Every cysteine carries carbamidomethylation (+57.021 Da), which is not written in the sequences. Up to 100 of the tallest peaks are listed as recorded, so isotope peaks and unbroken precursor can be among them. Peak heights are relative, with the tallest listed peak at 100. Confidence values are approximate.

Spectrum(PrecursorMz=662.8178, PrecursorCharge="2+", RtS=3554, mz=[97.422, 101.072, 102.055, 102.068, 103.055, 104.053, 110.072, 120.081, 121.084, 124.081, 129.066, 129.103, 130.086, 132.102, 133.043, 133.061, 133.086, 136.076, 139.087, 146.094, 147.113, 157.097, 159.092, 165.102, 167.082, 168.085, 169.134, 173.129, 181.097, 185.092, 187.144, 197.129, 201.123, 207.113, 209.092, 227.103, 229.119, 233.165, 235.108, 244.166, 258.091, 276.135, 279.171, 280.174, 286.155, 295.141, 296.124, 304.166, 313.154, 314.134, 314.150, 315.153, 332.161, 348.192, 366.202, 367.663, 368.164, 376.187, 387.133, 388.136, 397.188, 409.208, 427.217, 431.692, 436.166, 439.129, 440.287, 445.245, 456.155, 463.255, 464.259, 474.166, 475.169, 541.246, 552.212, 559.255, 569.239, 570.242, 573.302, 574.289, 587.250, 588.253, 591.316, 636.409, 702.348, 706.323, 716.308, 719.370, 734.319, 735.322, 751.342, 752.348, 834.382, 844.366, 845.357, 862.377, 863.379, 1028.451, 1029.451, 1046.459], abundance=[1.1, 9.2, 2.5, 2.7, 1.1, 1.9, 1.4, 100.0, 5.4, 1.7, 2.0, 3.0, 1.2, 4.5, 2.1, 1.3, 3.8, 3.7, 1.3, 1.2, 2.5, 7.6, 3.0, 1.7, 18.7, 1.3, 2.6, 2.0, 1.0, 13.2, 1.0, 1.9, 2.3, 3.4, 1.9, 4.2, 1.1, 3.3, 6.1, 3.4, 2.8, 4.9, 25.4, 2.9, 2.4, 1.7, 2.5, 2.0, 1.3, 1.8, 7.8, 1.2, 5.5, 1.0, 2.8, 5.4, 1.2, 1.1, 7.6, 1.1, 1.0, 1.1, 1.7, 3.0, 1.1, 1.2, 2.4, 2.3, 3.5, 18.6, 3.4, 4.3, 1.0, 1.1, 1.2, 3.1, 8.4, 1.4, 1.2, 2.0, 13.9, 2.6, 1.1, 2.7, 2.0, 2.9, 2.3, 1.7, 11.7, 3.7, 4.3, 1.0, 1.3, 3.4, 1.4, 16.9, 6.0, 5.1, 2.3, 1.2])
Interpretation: CPESLFQPSFL, 99%
Modified residues: only the fixed ones
Theoretical neutral mass: 1323.6169 Da
Mass error: +3.1 ppm
Bonds covered: 9 of 10
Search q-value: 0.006
Residues whose order the peaks leave open: C1-P2
Fragment annotation: 120.081: immonium F, 279.171: y2, 167.082: internal PS-H2O, 463.255: y4, 862.377: b7, 587.250: b5, 185.092: internal PS, 734.319: b6, 101.072: immonium Q, 569.239: b5-H2O, 314.150: internal PSF-H2O, 387.133: b3, 157.097: internal PS-CO, 235.108: internal SF, 863.379: b7 isotope, 332.161: internal PSF, 121.084: immonium F isotope, 1028.451: b9-H2O, 276.135: internal FQ, 132.102: y1, 474.166: b4, 227.103: internal PE, 735.322: b6 isotope, 456.155: b4-H2O, 464.259: y4 isotope, 207.113: internal SF-CO, 844.366: b7-H2O, 559.255: a5, 706.323: a6, 280.174: y2 isotope, 366.202: y3, 258.091: b2, 588.253: b5 isotope, 296.124: internal PES-H2O, 102.055: immonium E, 716.308: b6-H2O, 445.245: y4-H2O, 201.123: internal SL, 1029.451: b9-H2O isotope, 133.043: a1, 702.348: internal PESLFQ, 173.129: internal SL-CO, 574.289: y5-NH3, 209.092: internal PE-H2O, 314.134: internal PES, 427.217: internal PESL, 295.141: internal QPS-H2O, 845.357: b7-NH3, 570.242: b5-H2O isotope, 168.085: internal PS-H2O isotope, 834.382: a7, 313.154: internal QPS, 573.302: y5-H2O, 1046.459: b9, 315.153: internal PSF-H2O isotope, 591.316: y5, 388.136: b3 isotope, 348.192: y3-H2O, 475.169: b4 isotope

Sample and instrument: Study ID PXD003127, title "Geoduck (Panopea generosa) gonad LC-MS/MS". Sample details: organism: Panopea generosa; material: gonad. Cleaved with trypsin. Instrument: Q Exactive; fragmentation: HCD.